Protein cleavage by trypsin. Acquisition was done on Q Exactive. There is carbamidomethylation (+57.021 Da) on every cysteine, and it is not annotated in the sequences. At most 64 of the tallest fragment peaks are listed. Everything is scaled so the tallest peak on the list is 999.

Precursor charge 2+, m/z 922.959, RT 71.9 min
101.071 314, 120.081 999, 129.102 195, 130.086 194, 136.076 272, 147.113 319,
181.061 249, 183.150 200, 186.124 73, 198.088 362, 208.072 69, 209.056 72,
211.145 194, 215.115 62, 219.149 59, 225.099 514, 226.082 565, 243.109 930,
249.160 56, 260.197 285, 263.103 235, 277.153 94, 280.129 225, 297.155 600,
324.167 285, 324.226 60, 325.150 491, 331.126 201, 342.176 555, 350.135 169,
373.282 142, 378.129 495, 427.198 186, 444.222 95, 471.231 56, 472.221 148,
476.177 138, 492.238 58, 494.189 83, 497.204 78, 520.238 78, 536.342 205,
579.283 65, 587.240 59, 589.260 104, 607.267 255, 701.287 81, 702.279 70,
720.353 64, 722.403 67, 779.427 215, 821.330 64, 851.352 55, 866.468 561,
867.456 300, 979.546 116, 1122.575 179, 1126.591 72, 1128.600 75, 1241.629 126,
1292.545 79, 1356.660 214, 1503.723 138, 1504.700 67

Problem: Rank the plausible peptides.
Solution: {"QNVFDDFISGGEYLIK": 0.99}

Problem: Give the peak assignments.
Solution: a_1+ at 101.071; F immonium at 120.081; y_1-H2O+ at 129.102; y_1-NH3+ at 130.086; Y immonium at 136.076; y_1+ at 147.113; a_2+ at 215.115; b_2-H2O+ at 225.099; b_2-NH3+ at 226.082; b_2+ at 243.109; internal YL-CO at 249.160; y_2+ at 260.197; internal FD at 263.103; internal YL at 277.153; b_3-H2O+ at 324.167; b_3-NH3+ at 325.150; internal SGGE at 331.126; b_3+ at 342.176; internal GEY at 350.135; y_3+ at 373.282; internal FDD at 378.129; b_4-H2O+ at 471.231; b_4-NH3+ at 472.221; y_4+ at 536.342; b_5-NH3+ at 587.240; b_6-H2O+ at 701.287; b_6-NH3+ at 702.279; y_6+ at 722.403; y_7+ at 779.427; y_8+ at 866.468; y_9+ at 979.546; y_11+ at 1241.629; b_12-NH3+ at 1292.545; y_12+ at 1356.660; y_13+ at 1503.723

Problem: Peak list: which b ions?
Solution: b2 and b3.

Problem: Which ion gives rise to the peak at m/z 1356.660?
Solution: For m/z 1356.660, the assignment is y_12+: the last 12 residues (DDFISGGEYLIK), charge 1+.

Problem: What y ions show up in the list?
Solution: y1, y2, y3, y4, y6, y7, y8, y9, y11, y12 and y13.